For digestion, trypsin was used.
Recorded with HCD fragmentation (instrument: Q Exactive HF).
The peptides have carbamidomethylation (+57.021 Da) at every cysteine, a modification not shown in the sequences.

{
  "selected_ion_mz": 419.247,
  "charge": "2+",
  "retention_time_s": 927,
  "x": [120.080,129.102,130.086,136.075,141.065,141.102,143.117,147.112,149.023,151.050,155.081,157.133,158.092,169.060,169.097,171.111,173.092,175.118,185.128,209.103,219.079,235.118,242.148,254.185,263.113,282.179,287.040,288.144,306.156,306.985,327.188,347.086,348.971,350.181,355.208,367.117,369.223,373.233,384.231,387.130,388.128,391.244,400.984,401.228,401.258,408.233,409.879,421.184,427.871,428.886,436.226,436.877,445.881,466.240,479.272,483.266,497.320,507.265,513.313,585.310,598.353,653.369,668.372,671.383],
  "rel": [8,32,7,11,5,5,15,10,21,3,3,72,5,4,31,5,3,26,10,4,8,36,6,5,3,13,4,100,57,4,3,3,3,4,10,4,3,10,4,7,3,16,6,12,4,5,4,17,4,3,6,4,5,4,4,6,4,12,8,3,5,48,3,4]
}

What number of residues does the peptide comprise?
8 amino acid residues.

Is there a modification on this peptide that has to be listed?
No, there is none to report.

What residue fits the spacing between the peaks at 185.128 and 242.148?
Observed 57.020, residue mass 57.021, matched to glycine (G).

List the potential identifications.
1. AIGIQHAK | fairly high

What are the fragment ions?
y1-H2O (129.102), y1-NH3 (130.086), y1 (147.112), a2 (157.133), b2 (185.128), b3 (242.148), y6++ (327.188), y3 (355.208), int(GIQH) (436.226), y4-NH3 (466.240), y4 (483.266), y6 (653.369)

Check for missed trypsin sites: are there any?
The peptide contains none.